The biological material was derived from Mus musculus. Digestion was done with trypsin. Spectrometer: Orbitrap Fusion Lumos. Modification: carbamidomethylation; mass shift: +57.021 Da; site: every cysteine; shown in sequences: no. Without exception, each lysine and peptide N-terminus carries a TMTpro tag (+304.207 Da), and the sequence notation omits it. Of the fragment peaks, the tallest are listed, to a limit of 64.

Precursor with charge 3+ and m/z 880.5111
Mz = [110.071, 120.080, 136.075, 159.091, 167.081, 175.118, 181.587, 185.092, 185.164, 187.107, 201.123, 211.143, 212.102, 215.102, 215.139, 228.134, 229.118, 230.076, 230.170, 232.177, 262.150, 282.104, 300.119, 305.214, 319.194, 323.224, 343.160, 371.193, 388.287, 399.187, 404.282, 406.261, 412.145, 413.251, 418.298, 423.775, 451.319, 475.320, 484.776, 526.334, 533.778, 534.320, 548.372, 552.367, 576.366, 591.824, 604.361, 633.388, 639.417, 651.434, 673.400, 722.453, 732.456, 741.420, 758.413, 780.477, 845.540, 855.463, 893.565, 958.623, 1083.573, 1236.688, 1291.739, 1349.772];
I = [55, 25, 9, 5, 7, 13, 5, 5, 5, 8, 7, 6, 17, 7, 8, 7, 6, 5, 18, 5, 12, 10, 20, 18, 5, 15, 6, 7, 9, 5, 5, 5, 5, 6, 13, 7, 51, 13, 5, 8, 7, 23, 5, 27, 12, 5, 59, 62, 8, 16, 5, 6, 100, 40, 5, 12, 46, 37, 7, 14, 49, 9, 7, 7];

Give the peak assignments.
451.319 = y1 +K, 552.367 = y2 +T, 651.434 = y3 +V, 780.477 = y4 +E, 893.565 = y5 +L, 1291.739 = y9, 406.261 = b1 +T, 534.320 = b2 +Q, 633.388 = b3 +V, 732.456 = b4 +V, 845.540 = b5 +L, 958.623 = b6 +L, 300.119 = int(PSD), 399.187 = int(PSDV), 305.214 = intact tag

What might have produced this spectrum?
{"TQVVLLSATMPSDVLEVTK": 0.99}

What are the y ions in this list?
y1, y2, y3, y4, y5 and y9.

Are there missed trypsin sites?
Count: 0.

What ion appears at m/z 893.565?
At m/z 893.565: y5, corresponding to the last 5 residues (LEVTK), charge 1+.

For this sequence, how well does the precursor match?
+0.1 ppm, based on a calculated m/z of 880.5110.